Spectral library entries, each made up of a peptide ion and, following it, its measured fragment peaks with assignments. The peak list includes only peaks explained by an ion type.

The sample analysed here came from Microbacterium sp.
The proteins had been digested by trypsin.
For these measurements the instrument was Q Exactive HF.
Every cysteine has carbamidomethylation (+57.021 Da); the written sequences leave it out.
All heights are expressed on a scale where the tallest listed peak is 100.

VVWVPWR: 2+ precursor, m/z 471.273
70.066(21) (Imm-P)
72.081(100) (Imm-V)
159.092(18) (Imm-W)
171.149(55) (a2)
175.119(17) (y1)
199.144(6) (b2)
458.250(21) (y3)
557.321(5) (y4)
Assignment confidence: secure

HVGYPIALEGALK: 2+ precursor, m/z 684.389
110.072(90) (Imm-H)
129.102(12) (y1-H2O)
130.086(8) (y1-NH3)
136.076(5) (Imm-Y)
147.113(13) (y1)
185.129(3) (internal-IA)
209.140(100) (a2)
237.135(76) (b2)
260.196(7) (y2)
276.146(9) (b3-H2O)
282.180(5) (internal-PIA)
294.156(10) (b3)
371.194(2) (internal-ALEG)
388.257(14) (y4)
395.267(3) (internal-PIAL)
429.225(15) (a4)
457.220(18) (b4)
517.297(8) (y5)
524.311(3) (internal-PIALE)
630.378(5) (y6)
667.355(3) (b6)
701.422(8) (y7)
738.395(9) (b7)
851.477(3) (b8)
911.557(36) (y9)
1037.546(3) (b10)
1074.621(5) (y10)
1108.568(8) (b11)
1131.641(49) (y11)
1221.666(4) (b12)
1230.708(14) (y12)
Assignment confidence: secure